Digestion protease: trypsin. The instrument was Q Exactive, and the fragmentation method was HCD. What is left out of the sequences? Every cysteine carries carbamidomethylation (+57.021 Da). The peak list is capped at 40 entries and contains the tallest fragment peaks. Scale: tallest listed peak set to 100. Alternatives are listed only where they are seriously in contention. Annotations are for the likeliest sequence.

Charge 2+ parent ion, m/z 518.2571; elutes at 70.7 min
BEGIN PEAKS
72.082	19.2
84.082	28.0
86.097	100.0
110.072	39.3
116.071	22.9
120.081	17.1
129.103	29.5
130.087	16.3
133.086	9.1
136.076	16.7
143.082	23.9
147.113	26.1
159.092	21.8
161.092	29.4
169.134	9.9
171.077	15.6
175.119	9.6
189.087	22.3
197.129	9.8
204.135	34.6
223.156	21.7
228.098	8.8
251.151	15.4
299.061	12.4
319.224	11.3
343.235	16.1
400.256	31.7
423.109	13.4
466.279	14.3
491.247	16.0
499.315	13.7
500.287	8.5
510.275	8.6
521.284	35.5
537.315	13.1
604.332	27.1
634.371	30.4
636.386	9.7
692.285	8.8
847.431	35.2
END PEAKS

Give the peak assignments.
86.097 → immonium L/I
847.431 → y7+
129.103 → y1-H2O+
161.092 → a2+
84.082 → immonium K-NH3
604.332 → y5+
147.113 → y1+
189.087 → b2+
159.092 → immonium W
130.087 → y1-NH3+
491.247 → y4+
171.077 → b2-H2O+
228.098 → b3-H2O+

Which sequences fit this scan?
STGWLNTEK [99%]